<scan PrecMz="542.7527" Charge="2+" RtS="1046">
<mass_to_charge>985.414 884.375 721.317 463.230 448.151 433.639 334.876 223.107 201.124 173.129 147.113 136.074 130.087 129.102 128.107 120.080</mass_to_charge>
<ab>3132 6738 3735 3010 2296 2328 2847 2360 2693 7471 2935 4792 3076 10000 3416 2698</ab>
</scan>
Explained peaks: y1-H2O (129.102) | y1-NH3 (130.087) | immonium Y (136.074) | y1 (147.113) | a2 (173.129) | b2 (201.124) | y4 (463.230) | y6 (721.317) | y7 (884.375) | y8 (985.414)
Proposed sequence: VTYEEGMQK (very high)
Modified residues: none
Chemical formula: C46H73N11O17S
Monoisotopic mass: 1083.4907 Da
Intensity explained: 75%
Backbone bonds with an ion: 5 of 8
Neutral mass: 1083.491 Da
Residues the ladder does not order: G6-Q8

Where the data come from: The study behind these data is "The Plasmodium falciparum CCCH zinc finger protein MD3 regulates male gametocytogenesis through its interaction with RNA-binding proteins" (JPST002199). BioID proximity labelling in gametocytes, streptavidin enrichment of biotinylated proteins, then LC-MS/MS proteomics. Recorded for this sample: organism: Plasmodium falciparum. The peptides come from proteins digested with trypsin. MS/MS fragmentation: HCD.